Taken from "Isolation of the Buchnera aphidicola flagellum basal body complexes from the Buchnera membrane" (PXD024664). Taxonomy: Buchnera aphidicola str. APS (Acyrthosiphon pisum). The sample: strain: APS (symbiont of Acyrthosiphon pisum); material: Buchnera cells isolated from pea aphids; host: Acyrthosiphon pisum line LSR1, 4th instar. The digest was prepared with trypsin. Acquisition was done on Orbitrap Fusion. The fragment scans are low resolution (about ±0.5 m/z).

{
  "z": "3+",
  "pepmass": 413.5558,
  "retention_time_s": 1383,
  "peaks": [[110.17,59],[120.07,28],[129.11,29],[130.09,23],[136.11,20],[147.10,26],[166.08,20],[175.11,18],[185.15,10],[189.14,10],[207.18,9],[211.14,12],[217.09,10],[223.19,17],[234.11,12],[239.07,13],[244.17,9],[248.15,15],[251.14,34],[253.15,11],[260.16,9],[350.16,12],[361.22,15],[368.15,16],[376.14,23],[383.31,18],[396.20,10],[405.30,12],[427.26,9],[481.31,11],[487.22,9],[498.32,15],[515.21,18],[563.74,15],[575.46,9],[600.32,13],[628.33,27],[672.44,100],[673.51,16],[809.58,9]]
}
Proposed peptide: IHDDFIHLTK 99%
Mods: none; Error: +0.0 ppm; Share of listed intensity explained: 43%; Cleavages seen: 7 of 9; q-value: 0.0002; Source protein: Cysteine desulfurase IscS (iscS, P57657); Precursor neutral mass: 1237.646 Da; Order not fixed by the main ion series: D3-F5
Assignments:
| m/z | ion |
|---|---|
| 110.17 | imm(H) |
| 251.14 | b2 |
| 129.11 | y1-18 |
| 120.07 | imm(F) |
| 628.33 | b5 |
| 147.10 | y1 |
| 376.14 | y9^3 |
| 223.19 | a2 |
| 248.15 | y2 |
| 498.32 | y4 |
| 563.74 | y9^2 |
| 361.22 | y3 |
| 481.31 | y4-17 or b4 |
| 487.22 | b8-18^2 |